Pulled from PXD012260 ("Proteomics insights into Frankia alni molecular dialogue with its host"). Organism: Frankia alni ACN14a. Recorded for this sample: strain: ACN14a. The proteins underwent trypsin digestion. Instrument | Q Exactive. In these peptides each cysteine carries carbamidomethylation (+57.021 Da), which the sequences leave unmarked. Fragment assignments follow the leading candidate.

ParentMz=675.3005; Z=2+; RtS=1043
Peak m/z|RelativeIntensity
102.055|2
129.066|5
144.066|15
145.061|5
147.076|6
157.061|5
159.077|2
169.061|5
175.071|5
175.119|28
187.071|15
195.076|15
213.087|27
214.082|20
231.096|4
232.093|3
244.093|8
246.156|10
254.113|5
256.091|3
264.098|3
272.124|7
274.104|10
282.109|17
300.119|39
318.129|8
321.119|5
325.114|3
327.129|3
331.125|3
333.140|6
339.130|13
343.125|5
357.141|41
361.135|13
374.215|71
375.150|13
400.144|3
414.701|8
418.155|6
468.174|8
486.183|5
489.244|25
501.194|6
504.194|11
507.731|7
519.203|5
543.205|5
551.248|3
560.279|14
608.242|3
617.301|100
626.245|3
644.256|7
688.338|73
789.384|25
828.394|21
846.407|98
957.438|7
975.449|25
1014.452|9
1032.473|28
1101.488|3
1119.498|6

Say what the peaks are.
mz,ion
175.119,y1
246.156,y2
374.215,y4
489.244,y5
560.279,y6
617.301,y7
688.338,y8
789.384,y9
846.407,y10
975.449,y11
1032.473,y12
1119.498,y13
144.066,b1
231.096,b2
318.129,b3
375.150,b4
504.194,b5
828.394,y10-H2O
414.701,y10-H2O++
957.438,y11-H2O
1014.452,y12-H2O
507.731,y12-H2O++
1101.488,y13-H2O
551.248,y13-H2O++
213.087,b2-H2O
300.119,b3-H2O
357.141,b4-H2O
486.183,b5-H2O
543.205,b6-H2O
644.256,b7-H2O
129.066,int. AG
145.061,int. SG
147.076,int. SS-CO
157.061,int. SS-H2O
159.077,int. GT
169.061,int. GE-H2O
175.071,int. SS
187.071,int. GE
214.082,int. SSG-H2O
232.093,int. SSG
244.093,int. GEG
256.091,int. SGE-H2O
274.104,int. SGE
331.125,int. SGEG
361.135,int. SSGE
102.055,Imm-E

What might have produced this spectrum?
1. [Acetyl]-TSSGEGTAGADGAAR | 0.99

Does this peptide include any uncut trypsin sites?
Zero missed sites.

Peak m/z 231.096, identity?
m/z 231.096 corresponds to b2, i.e. the first 2 residues (TS), charge 1+.

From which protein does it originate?
Bifunctional purine biosynthesis protein PurH (purH, Q0RRJ4), residues 2 to 16.

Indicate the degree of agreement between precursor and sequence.
Calculated m/z 675.3000 implies an error of +0.7 ppm.